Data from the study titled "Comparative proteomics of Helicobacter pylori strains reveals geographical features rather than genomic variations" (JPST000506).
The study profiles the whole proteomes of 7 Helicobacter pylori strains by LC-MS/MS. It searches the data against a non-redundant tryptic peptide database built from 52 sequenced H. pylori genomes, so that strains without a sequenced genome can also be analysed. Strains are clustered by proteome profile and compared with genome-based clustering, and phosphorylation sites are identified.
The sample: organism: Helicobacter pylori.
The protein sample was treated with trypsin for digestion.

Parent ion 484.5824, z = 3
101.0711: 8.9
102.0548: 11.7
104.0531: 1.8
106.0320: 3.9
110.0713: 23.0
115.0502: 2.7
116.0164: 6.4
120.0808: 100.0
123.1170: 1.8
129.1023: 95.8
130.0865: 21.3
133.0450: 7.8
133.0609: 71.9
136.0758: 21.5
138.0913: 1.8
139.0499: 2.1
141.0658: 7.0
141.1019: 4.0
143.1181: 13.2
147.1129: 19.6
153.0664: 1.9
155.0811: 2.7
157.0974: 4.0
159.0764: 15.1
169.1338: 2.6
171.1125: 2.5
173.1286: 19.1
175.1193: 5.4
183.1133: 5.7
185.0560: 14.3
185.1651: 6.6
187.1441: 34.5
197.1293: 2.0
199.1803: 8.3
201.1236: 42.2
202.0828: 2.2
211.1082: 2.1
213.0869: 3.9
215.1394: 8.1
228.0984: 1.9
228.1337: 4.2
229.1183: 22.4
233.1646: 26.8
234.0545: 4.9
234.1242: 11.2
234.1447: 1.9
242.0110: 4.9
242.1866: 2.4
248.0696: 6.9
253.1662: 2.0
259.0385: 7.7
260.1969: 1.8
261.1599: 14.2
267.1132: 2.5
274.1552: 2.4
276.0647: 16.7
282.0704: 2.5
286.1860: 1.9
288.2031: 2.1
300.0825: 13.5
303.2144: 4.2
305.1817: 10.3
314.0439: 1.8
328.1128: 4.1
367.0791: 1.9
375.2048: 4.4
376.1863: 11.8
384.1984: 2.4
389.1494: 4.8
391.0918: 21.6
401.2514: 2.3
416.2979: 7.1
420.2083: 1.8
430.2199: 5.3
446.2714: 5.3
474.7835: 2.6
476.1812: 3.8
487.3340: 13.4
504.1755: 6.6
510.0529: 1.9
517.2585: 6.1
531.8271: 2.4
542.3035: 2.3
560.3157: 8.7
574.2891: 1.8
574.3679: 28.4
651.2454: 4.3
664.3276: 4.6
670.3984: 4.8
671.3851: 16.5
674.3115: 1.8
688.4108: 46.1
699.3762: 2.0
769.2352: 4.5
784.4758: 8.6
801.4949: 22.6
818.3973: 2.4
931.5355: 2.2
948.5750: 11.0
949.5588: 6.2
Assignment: DC[+57.0215]DLFLNSALRK (0.99)
Monoisotopic mass: 1450.7238 Da | Explained intensity: 45% | Backbone bonds with an ion: 10 of 11 | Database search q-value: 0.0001 | Precursor neutral mass: 1450.725 Da | Residues the ladder does not order: D1-C2
Fragment matches:
147.1129 y1 +K
303.2144 y2 +R
416.2979 y3 +L
487.3340 y4 +A
574.3679 y5 +S
688.4108 y6 +N
801.4949 y7 +L
401.2514 y7++
474.7835 y8++ +F
276.0647 b2 +DC[+57.0215]
391.0918 b3 +D
504.1755 b4 +L
651.2454 b5 +F
129.1023 y1-H2O
130.0865 y1-NH3
286.1860 y2-NH3
670.3984 y6-H2O
671.3851 y6-NH3
784.4758 y7-NH3
931.5355 y8-NH3
248.0696 a2
476.1812 a4
375.2048 internal-FLN
376.1863 internal-DLF
389.1494 internal-C[+57.0215]DL
120.0808 imm F